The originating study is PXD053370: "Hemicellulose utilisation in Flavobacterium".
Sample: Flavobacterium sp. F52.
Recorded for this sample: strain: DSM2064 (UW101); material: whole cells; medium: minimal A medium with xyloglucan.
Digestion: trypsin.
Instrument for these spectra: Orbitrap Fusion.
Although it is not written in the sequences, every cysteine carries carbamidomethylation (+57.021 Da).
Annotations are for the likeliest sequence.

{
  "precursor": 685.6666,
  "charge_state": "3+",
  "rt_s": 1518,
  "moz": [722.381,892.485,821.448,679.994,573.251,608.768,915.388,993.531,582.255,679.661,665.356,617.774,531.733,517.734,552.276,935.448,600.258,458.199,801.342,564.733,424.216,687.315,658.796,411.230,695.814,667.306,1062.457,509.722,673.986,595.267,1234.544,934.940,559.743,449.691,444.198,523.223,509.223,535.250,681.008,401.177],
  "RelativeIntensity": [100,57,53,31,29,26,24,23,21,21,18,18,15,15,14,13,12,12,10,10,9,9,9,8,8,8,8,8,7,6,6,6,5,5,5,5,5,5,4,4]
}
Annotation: 424.22 y3+ +YNK; 552.28 y4+ +Q; 665.36 y5+ +I; 722.38 y6+ +G; 821.45 y7+ +V; 411.23 y7++; 892.49 y8+ +A; 993.53 y9+ +T; 934.94 y16++; 801.34 b7+; 401.18 b7++; 915.39 b8+ +N; 458.20 b8++; 1062.46 b9+ +F; 531.73 b9++; 582.26 b10++ +T; 1234.54 b11+ +A; 617.77 b11++; 667.31 b12++ +V; 695.81 b13++ +G; 535.25 y4-NH3+; 449.69 b8-NH3++; 523.22 b9-NH3++; 573.25 b10-H2O++; 608.77 b11-H2O++; 658.80 b12-NH3++; 687.32 b13-NH3++; 679.66 prec-H2O+++; 679.99 prec-NH3+++; 935.45 y16++ iso1
Best hit: SVDRNNDNFTAVGIQYNK (firm, 99%)
Mods: none | Formula: C87H135N27O31 | Calculated monoisotopic mass: 2053.9817 Da | Explained intensity: 88% | Cleavages seen: 10 of 17 | Neutral mass: 2053.978 Da